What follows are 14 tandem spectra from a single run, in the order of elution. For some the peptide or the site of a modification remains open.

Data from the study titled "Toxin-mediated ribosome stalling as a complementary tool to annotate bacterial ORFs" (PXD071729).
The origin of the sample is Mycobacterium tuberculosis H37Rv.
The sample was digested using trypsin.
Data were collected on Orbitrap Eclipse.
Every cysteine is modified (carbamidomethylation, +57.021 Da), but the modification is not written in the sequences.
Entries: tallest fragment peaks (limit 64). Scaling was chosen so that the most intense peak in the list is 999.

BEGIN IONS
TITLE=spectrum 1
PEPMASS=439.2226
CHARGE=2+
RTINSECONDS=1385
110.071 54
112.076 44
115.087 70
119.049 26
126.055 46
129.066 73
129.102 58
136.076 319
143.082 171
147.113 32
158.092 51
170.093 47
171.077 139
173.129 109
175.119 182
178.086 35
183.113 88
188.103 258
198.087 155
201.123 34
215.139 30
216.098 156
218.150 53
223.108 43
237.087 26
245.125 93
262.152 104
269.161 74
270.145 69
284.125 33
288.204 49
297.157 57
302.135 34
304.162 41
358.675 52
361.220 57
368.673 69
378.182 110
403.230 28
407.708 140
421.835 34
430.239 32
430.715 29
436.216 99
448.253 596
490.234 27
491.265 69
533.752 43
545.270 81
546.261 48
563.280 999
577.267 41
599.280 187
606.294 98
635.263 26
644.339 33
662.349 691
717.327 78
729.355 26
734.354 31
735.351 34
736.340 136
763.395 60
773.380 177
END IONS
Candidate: AATAATESR [0.55]
Fragment matches: 563.280 is y5+, 175.119 is y1+, 143.082 is b2+, 262.152 is y2+, 245.125 is y2-NH3+, 545.270 is y5-H2O+, 115.087 is a2+, 297.157 is b4-H2O+, 158.092 is y1-NH3+, 546.261 is y5-NH3+, 302.135 is internal-ATE, 284.125 is internal-ATE-H2O, 430.715 is precursor-NH3++
Likely co-fragmented peptide: AAQDLCAK (2+, m/z 438.72): 147.113 is y1+, 218.150 is y2+, 378.182 is y3+, 491.265 is y4+, 606.294 is y5+, 734.354 is y6+

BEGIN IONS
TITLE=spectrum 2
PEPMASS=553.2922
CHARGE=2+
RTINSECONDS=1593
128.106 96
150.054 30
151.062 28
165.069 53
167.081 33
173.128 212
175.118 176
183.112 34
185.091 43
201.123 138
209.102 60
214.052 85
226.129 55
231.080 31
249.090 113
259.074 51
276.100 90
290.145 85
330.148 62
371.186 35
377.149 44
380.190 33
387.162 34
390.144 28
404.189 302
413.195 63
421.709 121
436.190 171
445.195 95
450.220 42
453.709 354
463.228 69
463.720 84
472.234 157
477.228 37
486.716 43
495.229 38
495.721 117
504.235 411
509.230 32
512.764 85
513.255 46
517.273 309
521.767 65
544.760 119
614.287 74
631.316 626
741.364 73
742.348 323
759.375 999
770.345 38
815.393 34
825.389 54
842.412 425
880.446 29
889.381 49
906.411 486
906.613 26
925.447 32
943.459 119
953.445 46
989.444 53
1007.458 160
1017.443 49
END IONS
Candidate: none found
Some peaks fit a peptide that may have been co-isolated: VTM(ox)QNLNDR (2+, m/z 553.77): 175.118 is y1+, 201.123 is b2+, 290.145 is y2+, 404.189 is y3+, 517.273 is y4+, 631.316 is y5+, 759.375 is y6+, 906.411 is y7+, 1007.458 is y8+

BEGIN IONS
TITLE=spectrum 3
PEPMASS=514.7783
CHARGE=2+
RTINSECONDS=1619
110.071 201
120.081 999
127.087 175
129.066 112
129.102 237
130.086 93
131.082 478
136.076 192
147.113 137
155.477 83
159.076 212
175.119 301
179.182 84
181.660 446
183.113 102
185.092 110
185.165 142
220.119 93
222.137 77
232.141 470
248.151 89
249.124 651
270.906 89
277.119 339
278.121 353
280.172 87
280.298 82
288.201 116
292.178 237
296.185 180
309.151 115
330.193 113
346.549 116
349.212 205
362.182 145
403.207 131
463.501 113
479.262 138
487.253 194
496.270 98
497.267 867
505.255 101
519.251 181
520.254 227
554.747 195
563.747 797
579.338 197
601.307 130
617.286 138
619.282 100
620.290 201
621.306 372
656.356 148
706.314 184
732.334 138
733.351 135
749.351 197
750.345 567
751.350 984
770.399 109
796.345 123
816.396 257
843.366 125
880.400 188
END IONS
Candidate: not identified

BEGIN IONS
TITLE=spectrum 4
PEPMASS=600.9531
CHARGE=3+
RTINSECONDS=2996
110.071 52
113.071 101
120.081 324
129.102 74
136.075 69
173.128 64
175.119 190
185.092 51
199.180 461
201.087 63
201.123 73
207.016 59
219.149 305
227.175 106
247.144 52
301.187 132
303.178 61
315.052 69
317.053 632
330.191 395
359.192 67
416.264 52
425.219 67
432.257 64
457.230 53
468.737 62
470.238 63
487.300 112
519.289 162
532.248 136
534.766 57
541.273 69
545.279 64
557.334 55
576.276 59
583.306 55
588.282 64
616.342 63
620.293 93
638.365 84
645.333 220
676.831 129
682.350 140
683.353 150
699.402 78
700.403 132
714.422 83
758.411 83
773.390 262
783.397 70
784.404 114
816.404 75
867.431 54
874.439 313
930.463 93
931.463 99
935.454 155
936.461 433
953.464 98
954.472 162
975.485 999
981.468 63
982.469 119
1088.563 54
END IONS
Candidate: none found
Some peaks fit a peptide that may have been co-isolated: LITTQLNNER (2+, m/z 601.33): 175.119 is y1+, 227.175 is b2+, 532.248 is y4+, 645.333 is y5+, 773.390 is y6+, 874.439 is y7+, 975.485 is y8+, 1088.563 is y9+

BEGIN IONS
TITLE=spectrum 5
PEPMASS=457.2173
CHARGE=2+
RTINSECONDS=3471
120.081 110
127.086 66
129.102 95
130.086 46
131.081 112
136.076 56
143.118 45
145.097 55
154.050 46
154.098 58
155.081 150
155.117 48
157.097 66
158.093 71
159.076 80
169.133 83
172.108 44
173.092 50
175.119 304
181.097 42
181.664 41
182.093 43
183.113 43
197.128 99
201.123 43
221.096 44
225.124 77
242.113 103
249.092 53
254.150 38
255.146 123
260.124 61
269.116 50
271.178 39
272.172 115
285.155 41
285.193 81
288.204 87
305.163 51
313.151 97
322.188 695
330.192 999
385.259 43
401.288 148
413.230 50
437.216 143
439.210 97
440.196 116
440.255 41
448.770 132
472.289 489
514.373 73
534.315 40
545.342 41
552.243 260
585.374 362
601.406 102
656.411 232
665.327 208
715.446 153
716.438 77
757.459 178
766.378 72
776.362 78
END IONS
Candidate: unknown

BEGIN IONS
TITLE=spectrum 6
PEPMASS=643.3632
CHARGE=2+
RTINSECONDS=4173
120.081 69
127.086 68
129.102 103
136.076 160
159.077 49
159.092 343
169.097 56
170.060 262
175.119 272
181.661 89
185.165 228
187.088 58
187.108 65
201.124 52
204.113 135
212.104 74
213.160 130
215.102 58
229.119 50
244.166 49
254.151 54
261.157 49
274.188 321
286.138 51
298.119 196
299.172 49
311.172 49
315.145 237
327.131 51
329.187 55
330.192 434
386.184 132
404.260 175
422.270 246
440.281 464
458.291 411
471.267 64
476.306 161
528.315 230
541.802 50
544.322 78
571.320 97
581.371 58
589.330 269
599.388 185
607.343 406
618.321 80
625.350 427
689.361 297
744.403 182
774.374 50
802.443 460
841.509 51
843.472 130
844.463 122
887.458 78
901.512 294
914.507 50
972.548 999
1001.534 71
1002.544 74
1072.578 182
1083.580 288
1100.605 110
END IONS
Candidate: none found

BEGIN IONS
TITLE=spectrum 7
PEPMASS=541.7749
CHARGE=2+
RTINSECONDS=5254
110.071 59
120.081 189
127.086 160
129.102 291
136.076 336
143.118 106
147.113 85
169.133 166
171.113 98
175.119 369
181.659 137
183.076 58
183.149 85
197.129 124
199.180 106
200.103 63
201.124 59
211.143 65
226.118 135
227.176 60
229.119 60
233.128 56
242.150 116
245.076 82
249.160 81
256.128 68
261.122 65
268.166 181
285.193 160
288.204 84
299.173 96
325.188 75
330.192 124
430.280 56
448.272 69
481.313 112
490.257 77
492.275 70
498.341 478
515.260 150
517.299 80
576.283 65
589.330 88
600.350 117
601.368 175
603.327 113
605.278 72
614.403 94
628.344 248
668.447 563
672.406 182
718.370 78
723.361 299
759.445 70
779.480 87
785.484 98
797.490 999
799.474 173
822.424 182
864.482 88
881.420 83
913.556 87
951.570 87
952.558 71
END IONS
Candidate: unassigned

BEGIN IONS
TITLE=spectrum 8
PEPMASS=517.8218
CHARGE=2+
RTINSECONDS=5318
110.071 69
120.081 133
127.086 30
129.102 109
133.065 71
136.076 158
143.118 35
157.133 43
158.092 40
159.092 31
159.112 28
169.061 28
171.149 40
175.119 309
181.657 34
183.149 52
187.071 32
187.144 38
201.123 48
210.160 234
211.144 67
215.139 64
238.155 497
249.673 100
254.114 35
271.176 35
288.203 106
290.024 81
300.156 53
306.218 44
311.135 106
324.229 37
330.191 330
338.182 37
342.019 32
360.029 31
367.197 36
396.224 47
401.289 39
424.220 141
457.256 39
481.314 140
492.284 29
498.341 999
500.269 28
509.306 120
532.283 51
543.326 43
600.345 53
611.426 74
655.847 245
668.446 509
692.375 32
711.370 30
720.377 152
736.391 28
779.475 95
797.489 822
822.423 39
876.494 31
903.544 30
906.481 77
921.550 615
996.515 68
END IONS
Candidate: no peptide assigned

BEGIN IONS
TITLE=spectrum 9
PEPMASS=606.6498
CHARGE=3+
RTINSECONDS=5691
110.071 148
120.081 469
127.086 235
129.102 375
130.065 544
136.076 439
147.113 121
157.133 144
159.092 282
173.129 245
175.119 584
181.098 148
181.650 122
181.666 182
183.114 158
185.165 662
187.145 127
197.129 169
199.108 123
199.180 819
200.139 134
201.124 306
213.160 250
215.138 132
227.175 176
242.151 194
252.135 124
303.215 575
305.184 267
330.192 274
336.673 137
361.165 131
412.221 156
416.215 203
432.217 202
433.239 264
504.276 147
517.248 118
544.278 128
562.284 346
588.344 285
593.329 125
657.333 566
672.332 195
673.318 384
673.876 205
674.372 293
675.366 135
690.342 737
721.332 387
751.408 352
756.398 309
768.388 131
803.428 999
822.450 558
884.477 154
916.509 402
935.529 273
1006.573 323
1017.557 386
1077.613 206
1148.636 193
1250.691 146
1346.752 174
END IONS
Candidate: none found

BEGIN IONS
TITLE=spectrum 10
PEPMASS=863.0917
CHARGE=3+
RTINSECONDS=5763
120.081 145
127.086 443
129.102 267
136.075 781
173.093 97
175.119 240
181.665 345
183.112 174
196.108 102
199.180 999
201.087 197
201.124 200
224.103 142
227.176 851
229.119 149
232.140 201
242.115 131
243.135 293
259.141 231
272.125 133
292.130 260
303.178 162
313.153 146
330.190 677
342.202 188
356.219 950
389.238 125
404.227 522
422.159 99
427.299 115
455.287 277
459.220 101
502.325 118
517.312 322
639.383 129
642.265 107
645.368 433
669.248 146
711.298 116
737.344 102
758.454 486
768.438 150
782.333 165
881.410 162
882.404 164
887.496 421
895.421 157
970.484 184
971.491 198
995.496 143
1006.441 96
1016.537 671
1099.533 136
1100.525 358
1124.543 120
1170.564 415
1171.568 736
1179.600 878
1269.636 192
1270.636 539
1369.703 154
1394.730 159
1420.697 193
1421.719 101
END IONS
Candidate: no reliable match
Some peaks fit a peptide that may have been co-isolated: LLEVVAESDEHLLEK (2+, m/z 862.46): 227.176 is b2+, 356.219 is b3+, 389.238 is y3+, 455.287 is b4+, 502.325 is y4+, 639.383 is y5+, 970.484 is y8+, 1099.533 is y9+, 1170.564 is y10+, 1269.636 is y11+

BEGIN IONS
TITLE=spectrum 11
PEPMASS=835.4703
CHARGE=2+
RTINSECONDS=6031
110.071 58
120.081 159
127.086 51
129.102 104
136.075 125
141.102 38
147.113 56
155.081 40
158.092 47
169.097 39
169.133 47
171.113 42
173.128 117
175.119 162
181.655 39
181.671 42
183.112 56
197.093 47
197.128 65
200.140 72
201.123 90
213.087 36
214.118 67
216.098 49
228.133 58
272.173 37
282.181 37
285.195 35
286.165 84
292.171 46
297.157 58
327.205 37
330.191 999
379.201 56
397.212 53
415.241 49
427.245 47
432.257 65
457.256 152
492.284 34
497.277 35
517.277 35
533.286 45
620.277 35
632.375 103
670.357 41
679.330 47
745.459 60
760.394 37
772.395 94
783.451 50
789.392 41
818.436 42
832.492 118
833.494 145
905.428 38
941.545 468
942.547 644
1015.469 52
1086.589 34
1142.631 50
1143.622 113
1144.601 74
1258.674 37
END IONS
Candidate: no reliable match

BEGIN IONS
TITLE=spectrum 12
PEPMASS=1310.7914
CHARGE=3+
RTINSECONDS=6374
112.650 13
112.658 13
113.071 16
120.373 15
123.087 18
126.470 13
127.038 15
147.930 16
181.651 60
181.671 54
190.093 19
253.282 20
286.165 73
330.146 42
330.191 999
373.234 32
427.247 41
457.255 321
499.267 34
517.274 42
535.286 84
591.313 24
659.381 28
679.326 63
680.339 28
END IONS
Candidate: no reliable match

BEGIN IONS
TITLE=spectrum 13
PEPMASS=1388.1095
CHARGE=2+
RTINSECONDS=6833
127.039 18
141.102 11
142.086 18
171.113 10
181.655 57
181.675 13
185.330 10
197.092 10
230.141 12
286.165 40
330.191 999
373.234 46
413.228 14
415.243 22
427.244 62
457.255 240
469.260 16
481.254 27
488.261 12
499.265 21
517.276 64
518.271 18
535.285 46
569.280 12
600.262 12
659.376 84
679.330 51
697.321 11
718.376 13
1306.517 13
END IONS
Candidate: no confident match

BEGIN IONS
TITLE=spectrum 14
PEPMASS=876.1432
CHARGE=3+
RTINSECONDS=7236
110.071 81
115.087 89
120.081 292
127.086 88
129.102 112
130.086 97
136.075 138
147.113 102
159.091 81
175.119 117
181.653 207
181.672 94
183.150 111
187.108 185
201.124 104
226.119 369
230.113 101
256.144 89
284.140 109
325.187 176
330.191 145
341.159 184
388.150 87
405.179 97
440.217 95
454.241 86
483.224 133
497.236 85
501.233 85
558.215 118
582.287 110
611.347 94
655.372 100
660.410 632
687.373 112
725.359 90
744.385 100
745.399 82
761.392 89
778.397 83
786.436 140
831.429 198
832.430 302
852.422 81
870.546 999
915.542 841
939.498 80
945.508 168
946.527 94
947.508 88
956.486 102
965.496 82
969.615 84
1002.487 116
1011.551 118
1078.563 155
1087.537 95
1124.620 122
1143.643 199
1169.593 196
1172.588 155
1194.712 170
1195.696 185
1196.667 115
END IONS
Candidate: GDNTLVQFEITVDPQVPLPGFVLK [0.90]
PTMs: none
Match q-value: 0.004
Fragment matches: 870.546 is y8+, 660.410 is y6+, 120.081 is imm(F), 325.187 is internal-PQV, 1194.712 is y11+, 483.224 is b5-H2O+, 129.102 is y1-H2O+, 582.287 is b6-H2O+, 147.113 is y1+, 655.372 is y12++, 405.179 is internal-QFE, 130.086 is y1-NH3+, 440.217 is internal-VDPQ, 388.150 is b4+, 501.233 is b5+, 969.615 is y9+